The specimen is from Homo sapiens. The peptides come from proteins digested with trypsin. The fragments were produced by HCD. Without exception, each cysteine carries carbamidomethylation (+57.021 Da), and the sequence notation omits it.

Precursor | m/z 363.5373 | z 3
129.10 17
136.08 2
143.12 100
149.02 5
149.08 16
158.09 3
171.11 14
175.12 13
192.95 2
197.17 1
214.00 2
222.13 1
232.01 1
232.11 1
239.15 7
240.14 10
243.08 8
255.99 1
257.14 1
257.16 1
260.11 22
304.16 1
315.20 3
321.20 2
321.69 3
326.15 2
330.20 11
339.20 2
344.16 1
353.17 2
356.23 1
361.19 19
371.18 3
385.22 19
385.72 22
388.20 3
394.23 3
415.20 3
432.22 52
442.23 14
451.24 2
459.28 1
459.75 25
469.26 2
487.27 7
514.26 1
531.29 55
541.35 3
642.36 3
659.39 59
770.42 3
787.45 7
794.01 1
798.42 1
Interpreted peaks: 175.12 (y1), 304.16 (y2), 361.19 (y3), 432.22 (y4), 531.29 (y5), 659.39 (y6), 330.20 (y6^2+), 787.45 (y7), 394.23 (y7^2+), 459.75 (y8^2+), 171.11 (b2), 158.09 (y1-NH3), 344.16 (y3-NH3), 415.20 (y4-NH3), 514.26 (y5-NH3), 642.36 (y6-NH3), 321.20 (y6-H2O^2+), 321.69 (y6-NH3^2+), 770.42 (y7-NH3), 385.22 (y7-H2O^2+), 385.72 (y7-NH3^2+), 451.24 (y8-NH3^2+), 143.12 (a2), 232.11 (int. MQ-CO), 257.16 (int. QK), 260.11 (int. MQ), 356.23 (int. QKV), 388.20 (int. MQK), 487.27 (int. MQKV)
Possible sequences:
* GIMQKVAGER (confidence 0.99)
Mods: none; Chemical formula: C45H81N15O14S; Theoretical neutral mass: 1087.5808 Da; Mass error: +8.5 ppm; Matched intensity: 81%; Bonds covered: 8 of 9; Order taken from the database: G1-I2